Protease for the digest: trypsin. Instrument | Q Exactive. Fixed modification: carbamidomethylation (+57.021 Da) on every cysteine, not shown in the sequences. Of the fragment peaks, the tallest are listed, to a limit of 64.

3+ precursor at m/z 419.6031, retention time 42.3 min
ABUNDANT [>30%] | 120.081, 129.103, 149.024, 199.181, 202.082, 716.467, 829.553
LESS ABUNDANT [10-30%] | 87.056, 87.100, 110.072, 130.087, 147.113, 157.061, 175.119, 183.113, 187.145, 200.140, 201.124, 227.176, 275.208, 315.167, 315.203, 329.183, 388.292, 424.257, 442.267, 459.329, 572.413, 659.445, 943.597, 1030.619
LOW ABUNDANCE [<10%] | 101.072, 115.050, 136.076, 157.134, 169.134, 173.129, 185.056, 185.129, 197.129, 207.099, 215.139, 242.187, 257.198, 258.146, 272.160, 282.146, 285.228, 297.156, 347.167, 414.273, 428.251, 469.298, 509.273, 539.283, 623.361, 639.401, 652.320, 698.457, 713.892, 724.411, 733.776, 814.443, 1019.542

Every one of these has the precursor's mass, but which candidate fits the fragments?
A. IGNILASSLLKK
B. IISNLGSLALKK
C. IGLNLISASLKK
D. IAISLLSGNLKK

Answer: B
b and y ions that find a matching peak: 3 for A, 12 for B, 3 for C and 5 for D.

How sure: near certain
Assignments:
- y7, 716.467
- a2, 199.181
- int SN, 202.082
- y1-H2O, 129.103
- y8, 829.553
- y6, 659.445
- y2, 275.208
- y1, 147.113
- y10, 1030.619
- y4, 459.329
- y9 3+, 315.203
- int GSLA, 329.183
- b2, 227.176
- int IS-H2O, 183.113
- int IS, 201.124
- y1-NH3, 130.087
- y5, 572.413
- y9, 943.597
- y3, 388.292
- int ISN, 315.167
- imm(N), 87.056
- int LK, 242.187
- int IS-CO, 173.129
- y7-H2O, 698.457
- int LGS, 258.146
- int LA-CO, 157.134
- b4, 428.251
- int SLA, 272.160
- int LA, 185.129
- int ISN-H2O, 297.156
- y2-H2O, 257.198